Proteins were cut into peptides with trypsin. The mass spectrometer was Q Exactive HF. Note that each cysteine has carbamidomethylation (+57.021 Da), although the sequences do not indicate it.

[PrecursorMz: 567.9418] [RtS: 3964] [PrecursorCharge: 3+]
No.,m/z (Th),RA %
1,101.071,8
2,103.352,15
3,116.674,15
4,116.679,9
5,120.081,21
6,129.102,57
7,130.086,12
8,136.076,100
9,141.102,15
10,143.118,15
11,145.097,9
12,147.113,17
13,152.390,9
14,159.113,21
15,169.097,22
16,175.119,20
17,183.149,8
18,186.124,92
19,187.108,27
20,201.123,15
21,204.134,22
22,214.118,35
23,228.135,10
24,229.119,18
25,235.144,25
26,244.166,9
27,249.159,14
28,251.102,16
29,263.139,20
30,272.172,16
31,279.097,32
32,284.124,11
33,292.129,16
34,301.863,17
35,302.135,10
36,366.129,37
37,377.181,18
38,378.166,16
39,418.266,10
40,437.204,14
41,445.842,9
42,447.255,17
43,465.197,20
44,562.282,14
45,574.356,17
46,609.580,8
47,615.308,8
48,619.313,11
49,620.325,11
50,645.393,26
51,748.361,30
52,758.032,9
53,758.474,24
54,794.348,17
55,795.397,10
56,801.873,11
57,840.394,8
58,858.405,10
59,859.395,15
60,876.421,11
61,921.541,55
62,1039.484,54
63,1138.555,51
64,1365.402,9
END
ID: VSDYVVYQWDKDGK (prob. 0.99)
Modifications: none
Calculated monoisotopic mass: 1700.8046 Da
Bond coverage: 12 of 13
Precursor neutral mass: 1700.804 Da
Order taken from the database: K11-D12
Marked peaks:
m/z 147.11: y1
m/z 204.13: y2
m/z 447.26: y4
m/z 562.28: y5
m/z 748.36: y6
m/z 876.42: y7
m/z 1039.48: y8
m/z 1138.56: y9
m/z 619.31: y10^2
m/z 801.87: y13^2
m/z 187.11: b2
m/z 302.14: b3
m/z 465.20: b4
m/z 129.10: y1-H2O
m/z 130.09: y1-NH3
m/z 186.12: y2-H2O
m/z 858.41: y7-H2O
m/z 859.40: y7-NH3
m/z 169.10: b2-H2O
m/z 284.12: b3-H2O
m/z 159.11: a2
m/z 437.20: a4
m/z 366.13: internal SDY
m/z 378.17: internal DYV
m/z 101.07: imm(Q)
m/z 136.08: imm(Y)